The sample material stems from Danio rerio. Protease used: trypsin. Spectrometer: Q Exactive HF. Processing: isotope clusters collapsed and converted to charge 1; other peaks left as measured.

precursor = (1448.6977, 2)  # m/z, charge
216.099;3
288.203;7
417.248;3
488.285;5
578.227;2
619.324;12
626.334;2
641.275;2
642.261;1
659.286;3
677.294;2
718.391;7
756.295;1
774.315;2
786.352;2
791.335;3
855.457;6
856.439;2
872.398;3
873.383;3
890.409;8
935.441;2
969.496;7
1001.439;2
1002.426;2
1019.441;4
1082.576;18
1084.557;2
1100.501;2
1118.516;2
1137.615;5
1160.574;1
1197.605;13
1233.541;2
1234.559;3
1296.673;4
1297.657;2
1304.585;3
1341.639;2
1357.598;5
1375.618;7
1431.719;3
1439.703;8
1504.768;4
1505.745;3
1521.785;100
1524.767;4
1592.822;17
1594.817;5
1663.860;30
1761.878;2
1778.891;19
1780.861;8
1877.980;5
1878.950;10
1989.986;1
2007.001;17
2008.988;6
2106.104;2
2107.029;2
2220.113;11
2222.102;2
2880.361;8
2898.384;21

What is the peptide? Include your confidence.
SQMSGSVNVEVDAAPQVDLNHVMAEIR
P(correct): 99%

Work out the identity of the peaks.
216.099 b2+ | 288.203 y2+ | 417.248 y3+ | 488.285 y4+ | 578.227 b6+ | 619.324 y5+ | 659.286 b7-H2O+ | 677.294 b7+ | 718.391 y6+ | 774.315 b8-NH3+ | 791.335 b8+ | 855.457 y7+ | 872.398 b9-H2O+ | 873.383 b9-NH3+ | 890.409 b9+ | 969.496 y8+ | 1001.439 b10-H2O+ | 1002.426 b10-NH3+ | 1019.441 b10+ | 1082.576 y9+ | 1100.501 b11-H2O+ | 1118.516 b11+ | 1197.605 y10+ | 1233.541 b12+ | 1296.673 y11+ | 1304.585 b13+ | 1357.598 b14-H2O+ | 1375.618 b14+ | 1439.703 parent-H2O++ | 1504.768 y13-NH3+ | 1521.785 y13+ | 1592.822 y14+ | 1663.860 y15+ | 1761.878 y16-NH3+ | 1778.891 y16+ | 1989.986 y18-NH3+ | 2007.001 y18+ | 2220.113 y20+

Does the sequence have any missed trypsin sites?
Count: 0.